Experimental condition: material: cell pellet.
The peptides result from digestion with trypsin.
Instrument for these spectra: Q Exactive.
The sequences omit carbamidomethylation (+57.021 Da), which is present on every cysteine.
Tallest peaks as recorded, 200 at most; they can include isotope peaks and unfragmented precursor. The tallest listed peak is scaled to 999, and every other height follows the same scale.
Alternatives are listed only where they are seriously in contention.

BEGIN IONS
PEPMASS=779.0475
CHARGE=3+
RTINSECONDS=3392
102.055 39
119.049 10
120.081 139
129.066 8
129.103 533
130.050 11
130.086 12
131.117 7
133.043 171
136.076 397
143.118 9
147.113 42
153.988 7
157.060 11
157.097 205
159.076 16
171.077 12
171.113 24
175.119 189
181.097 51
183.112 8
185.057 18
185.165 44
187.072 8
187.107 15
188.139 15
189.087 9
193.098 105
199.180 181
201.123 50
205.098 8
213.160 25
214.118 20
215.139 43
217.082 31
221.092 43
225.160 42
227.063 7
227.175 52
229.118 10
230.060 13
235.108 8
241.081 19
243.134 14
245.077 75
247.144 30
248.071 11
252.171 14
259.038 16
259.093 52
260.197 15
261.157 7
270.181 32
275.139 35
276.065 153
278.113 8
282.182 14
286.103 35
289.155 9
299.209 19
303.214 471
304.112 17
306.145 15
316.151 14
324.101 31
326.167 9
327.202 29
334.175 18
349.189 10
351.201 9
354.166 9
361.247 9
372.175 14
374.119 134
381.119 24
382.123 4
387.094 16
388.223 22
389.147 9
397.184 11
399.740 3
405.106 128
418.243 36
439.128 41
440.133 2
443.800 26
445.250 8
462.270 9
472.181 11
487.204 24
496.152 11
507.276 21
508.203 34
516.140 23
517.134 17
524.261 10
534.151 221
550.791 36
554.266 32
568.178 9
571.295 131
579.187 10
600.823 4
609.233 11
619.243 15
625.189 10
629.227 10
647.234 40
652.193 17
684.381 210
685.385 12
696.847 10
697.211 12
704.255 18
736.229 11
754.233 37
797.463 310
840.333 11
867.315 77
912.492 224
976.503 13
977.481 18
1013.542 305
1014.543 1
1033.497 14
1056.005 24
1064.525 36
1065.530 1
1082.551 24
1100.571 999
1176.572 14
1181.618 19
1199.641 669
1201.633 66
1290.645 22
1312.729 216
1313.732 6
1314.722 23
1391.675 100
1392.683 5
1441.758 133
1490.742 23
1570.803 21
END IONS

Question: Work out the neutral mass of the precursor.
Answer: 2334.121 Da = 3 × (m/z − 1.00728).

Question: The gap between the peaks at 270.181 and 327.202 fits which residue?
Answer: The separation is 57.021, consistent with glycine (G) at residue mass 57.021.

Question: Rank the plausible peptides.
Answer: GVLGYCDEEIVSTDIIH(+15.99)DKR [very likely]

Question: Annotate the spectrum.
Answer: imm(E) 102.055, a2 129.103, imm(C(cam)) 133.043, imm(Y) 136.076, internal LG-CO 143.118, b2 157.097, internal ST-H2O 171.077, internal LG 171.113, y1 175.119, internal VL-CO 185.165, internal VS 187.107, internal ST 189.087, internal GY-CO 193.098, internal II-CO 199.180, internal DI-CO 201.123, internal VL 213.160, internal EI-CO 215.139, internal TD 217.082, internal GY 221.092, internal II 227.175, internal DI 229.118, internal EE-H2O 241.081, internal EI 243.134, internal DE 245.077, internal CD-CO 248.071, b3-H2O 252.171, internal EE 259.093, b3 270.181, internal CD 276.065, internal STD-H2O 286.103, a4 299.209, y2 303.214, internal STD 304.112, internal YC 324.101, b4 327.202, internal LGY 334.175, internal EEI-H2O 354.166, internal EEI 372.175, internal DEE 374.119, internal H(+15.99)DK 397.184, internal CDE 405.106, y3 418.243, internal YCD 439.128, internal YCD 13C 440.133, internal DEEI 487.204, internal GYCD 496.152, y8++ 507.276, internal CDEE 534.151, y9++ 550.791, y4-NH3 554.266, y4 571.295, y5 684.381, y5 13C 685.385, y6 797.463, y7 912.492, y8 1013.542, y8 13C 1014.543, y9-H2O 1082.551, y9 1100.571, y10-H2O 1181.618, y10 1199.641, y11 1312.729, y11 13C 1313.732, y12 1441.758, y13 1570.803